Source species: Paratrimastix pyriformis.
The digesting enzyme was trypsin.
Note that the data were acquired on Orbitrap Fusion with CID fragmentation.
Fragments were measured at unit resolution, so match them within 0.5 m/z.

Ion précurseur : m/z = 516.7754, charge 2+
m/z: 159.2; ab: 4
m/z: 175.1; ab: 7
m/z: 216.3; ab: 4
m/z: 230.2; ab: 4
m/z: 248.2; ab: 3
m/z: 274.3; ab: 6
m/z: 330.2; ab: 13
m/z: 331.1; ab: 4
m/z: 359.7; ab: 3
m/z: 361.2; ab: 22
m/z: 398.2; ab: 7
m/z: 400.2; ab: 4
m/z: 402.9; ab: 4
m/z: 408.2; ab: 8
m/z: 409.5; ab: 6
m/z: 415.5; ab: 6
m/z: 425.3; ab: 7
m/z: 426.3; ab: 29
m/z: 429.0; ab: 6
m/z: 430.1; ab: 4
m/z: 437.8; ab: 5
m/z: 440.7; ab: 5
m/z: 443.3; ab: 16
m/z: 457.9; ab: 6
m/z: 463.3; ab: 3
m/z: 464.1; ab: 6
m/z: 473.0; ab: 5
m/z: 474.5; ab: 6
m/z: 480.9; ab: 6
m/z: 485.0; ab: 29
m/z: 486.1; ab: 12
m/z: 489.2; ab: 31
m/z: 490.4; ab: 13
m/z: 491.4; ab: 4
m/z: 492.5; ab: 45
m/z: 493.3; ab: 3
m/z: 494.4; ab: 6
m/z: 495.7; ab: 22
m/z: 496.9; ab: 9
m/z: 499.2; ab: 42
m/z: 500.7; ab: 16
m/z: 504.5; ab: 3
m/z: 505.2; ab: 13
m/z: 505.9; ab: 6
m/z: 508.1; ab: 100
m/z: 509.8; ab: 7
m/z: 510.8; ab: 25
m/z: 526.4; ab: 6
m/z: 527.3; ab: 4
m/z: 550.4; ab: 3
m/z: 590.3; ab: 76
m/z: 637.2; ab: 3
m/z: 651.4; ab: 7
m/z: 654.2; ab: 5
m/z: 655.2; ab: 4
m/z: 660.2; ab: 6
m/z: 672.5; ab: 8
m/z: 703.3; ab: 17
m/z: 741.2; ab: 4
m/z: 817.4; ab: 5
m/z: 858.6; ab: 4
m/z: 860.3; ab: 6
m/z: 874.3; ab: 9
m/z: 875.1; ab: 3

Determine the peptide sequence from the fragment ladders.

Converting the precursor at m/z 516.7754 (2+) to neutral mass gives 1031.536 Da.

For the y series, read from the C-terminus and start from water plus a proton (19.018):
y1 175.1: +156.1 = R
y2 274.3: +99.2 = V
y3 361.2: +86.9 = S
y4 489.2: +128.0 = Q
y5 590.3: +101.1 = T
y6 703.3: +113.0 = L/I
y7 817.4: +114.1 = N
Remaining mass between the last y ion and MH+: 215.1 = a mass that would fit N + T, or Q + S

The b ladder begins at 1.007 (a proton) and is read from the N-terminus:
b2 159.2: +158.2 = a mass that would fit A + S, or G + T
b4 330.2: +171.0 = a mass that would fit G + N
b5 443.3: +113.1 = L/I
b ion 858.6: +415.3 = a gap, left open
Taking water and the last b ion from MH+ leaves 155.9 = R

Across the two ladders, b 159.2 to the complement of y 817.4: 57.0 = G

These singly charged ions give only part of the sequence: (158.2 Da)GNLTQSVR. L = Leu or Ile.

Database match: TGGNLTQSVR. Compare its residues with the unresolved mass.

158.2 Da is TG, whose residues add up to 158.069.
Whole peptide: calculated 1031.536 Da, measured 1031.536.

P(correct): 99%
Peak identities:
m/z 159.2: b2
m/z 175.1: y1
m/z 274.3: y2
m/z 330.2: b4
m/z 361.2: y3
m/z 426.3: b5-NH3
m/z 443.3: b5
m/z 489.2: y4
m/z 490.4: y4 M+1
m/z 508.1: precursor-H2O^2+
m/z 590.3: y5
m/z 654.2: b7-H2O
m/z 703.3: y6
m/z 817.4: y7
m/z 858.6: b9